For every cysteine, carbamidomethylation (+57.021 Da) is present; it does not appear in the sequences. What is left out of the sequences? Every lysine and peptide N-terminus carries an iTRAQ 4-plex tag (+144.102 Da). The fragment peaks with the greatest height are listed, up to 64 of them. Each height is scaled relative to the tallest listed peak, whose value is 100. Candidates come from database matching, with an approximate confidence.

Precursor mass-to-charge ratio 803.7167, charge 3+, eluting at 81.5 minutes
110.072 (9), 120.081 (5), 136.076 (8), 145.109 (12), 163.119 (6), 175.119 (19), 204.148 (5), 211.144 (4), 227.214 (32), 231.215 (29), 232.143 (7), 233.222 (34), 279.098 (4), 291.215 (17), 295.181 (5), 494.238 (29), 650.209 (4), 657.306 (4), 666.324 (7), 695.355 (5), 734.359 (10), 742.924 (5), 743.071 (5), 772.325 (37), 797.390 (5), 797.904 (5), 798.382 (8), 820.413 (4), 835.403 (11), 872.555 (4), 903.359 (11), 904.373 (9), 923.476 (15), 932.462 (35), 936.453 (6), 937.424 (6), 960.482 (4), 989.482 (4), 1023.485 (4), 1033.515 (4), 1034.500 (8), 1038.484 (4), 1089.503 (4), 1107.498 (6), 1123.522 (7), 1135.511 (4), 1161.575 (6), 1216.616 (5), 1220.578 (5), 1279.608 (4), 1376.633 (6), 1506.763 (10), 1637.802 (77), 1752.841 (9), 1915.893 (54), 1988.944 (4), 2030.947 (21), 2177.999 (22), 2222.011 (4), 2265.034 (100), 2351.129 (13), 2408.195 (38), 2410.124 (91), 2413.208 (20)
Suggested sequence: no confident match
Neutral mass: 2408.128 Da

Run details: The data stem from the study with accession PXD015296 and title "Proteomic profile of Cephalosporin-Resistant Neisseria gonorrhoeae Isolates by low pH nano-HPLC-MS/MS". The sample derives from Neisseria gonorrhoeae. The study compares the whole-cell proteomes of three extended-spectrum cephalosporin-resistant Neisseria gonorrhoeae clinical isolates with the susceptible reference strain ATCC 49226 to explore resistance mechanisms. All four strains were labelled with iTRAQ 4plex, mixed, and fractionated by high-pH reversed-phase chromatography before low-pH nano-LC-MS/MS. Experimental condition: material: cells; medium: GC agar; time: 20 h growth; extract: whole-cell lysate, tryptic peptides; itraq channels: reference strain ATCC 49226 (114) and three cephalosporin-resistant clinical isolates (115, 116, 117). Peptides were produced with trypsin as the protease. Mass spectrometer: Q Exactive.